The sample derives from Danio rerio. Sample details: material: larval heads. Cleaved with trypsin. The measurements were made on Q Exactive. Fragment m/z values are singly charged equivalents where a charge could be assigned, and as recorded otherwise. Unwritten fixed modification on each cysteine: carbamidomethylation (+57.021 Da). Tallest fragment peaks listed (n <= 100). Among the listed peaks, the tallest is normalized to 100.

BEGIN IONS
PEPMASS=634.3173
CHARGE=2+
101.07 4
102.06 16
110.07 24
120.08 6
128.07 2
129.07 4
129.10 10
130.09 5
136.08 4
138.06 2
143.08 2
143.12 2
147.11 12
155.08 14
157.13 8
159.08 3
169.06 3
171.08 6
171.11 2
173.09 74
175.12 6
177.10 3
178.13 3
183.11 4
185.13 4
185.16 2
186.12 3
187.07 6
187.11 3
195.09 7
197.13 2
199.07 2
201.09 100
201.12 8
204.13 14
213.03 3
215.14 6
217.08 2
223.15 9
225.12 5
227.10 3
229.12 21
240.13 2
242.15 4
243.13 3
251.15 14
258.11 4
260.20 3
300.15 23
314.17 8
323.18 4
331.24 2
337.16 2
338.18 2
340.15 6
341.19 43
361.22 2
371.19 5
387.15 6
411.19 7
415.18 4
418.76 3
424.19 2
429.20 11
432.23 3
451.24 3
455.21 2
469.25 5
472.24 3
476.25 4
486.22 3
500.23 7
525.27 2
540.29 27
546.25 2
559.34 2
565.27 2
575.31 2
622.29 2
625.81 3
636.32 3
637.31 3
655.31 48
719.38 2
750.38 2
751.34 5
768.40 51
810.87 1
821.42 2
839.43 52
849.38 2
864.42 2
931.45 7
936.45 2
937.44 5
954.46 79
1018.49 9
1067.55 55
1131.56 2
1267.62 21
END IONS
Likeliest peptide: AELDALDAQHGK - very high, 99%
Modifications: none
Chemical formula: C53H86N16O20
Monoisotopic mass: 1266.6204 Da
Mass error: -0.3 ppm
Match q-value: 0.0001
Protein match: Amino acid transporter (slc1a2b, A0A8N7UZX7)
Species: Danio rerio
Order not fixed by the main ion series: A1-E2
Assignments: {"Imm-Q": 101.07, "Imm-E": 102.06, "Imm-H": 110.07, "y1-H2O": 129.10, "y1-NH3": 130.09, "y1": 147.11, "int. AL-CO": 157.13, "int. DA-CO": 159.08, "a2": 173.09, "int. AL": 185.13, "y2-H2O": 186.12, "int. DA": 187.07, "y2-NH3": 187.11, "int. HG": 195.09, "b2": 201.09, "int. LD-CO": 201.12, "y2": 204.13, "int. EL-CO": 215.14, "int. EL-H2O": 225.12, "int. LD": 229.12, "int. EL": 243.13, "int. LDA": 300.15, "b3": 314.17, "y3-H2O": 323.18, "int. AQH": 337.16, "y3": 341.19, "int. ALDA": 371.19, "b4-H2O": 411.19, "int. DALD": 415.18, "b4": 429.20, "y4-H2O": 451.24, "y4": 469.25, "a5": 472.24, "b5": 500.23, "y10-H2O(2+)": 525.27, "y5": 540.29, "y6": 655.31, "y7": 768.40, "y8-H2O": 821.42, "y8": 839.43, "y9-H2O": 936.45, "y9-NH3": 937.44, "y9": 954.46, "y10": 1067.55, "precursor": 1267.62}